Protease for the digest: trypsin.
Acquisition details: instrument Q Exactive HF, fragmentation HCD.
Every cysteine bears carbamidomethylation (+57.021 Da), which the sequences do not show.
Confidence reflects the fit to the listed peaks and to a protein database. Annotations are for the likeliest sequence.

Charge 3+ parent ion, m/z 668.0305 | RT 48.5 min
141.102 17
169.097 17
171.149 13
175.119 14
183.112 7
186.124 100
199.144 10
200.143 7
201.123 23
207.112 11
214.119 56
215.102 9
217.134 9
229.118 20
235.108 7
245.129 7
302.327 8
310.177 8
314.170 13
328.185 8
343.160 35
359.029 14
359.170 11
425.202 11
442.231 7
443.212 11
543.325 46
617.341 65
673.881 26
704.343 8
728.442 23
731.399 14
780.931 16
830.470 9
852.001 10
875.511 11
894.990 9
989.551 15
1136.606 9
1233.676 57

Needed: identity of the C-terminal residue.
That is arginine (R).

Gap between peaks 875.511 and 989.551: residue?
For a gap of 114.040, the match is asparagine (N), with residue mass 114.043.

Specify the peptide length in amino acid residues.
Length: 18 residues.

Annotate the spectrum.
175.119 y1, 543.325 y5, 728.442 y7, 875.511 y8, 989.551 y9, 1233.676 y11, 617.341 y11++, 673.881 y12++, 731.399 y13++, 780.931 y14++, 830.470 y15++, 894.990 y16++, 214.119 b2, 343.160 b3, 442.231 b4, 425.202 b4-NH3, 186.124 a2, 171.149 VV-CO internal, 199.144 VV internal, 201.123 VE-CO internal, 215.102 VD internal, 217.134 PF-CO internal, 229.118 VE internal, 245.129 PF internal, 310.177 VEV-H2O internal, 314.170 VVD internal, 328.185 VEV internal, 359.170 PFN internal, 443.212 EVVD internal

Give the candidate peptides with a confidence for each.
NVEVVDLPFNFGKPGITR
Confidence: almost certain

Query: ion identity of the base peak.
m/z 186.124 is due to a2, that is, the first 2 residues (NV), charge 1+, minus CO.